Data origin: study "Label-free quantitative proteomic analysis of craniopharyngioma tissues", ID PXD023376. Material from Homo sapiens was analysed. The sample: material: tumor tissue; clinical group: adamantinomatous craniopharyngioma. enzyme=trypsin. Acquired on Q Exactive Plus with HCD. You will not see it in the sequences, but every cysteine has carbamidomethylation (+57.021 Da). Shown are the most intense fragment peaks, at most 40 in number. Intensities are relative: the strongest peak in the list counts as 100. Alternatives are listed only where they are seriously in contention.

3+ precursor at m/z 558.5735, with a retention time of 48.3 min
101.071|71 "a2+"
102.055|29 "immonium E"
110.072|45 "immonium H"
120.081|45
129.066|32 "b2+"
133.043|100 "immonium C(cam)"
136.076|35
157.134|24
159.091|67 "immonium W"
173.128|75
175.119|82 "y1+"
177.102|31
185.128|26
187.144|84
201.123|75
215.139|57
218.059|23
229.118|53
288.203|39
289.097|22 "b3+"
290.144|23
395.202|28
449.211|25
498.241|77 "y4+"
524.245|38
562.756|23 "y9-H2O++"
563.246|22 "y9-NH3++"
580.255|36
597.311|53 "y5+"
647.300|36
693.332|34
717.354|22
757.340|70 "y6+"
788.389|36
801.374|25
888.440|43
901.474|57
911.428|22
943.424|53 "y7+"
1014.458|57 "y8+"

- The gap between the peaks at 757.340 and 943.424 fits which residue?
  Measured gap 186.084 versus residue mass 186.079: a match to tryptophan (W).

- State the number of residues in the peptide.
  Residue count: 14.

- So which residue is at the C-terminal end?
  Arginine (R).

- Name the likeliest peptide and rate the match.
  AGCGWQAWCVGHER
Probability: 99%
Competing matches: none found

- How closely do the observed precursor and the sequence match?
  The theoretical m/z is 558.5735, which gives an error of 0.0 ppm.

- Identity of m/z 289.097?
  m/z 289.097 is assigned as b3+, that is, the first 3 residues (AGC), charge 1+.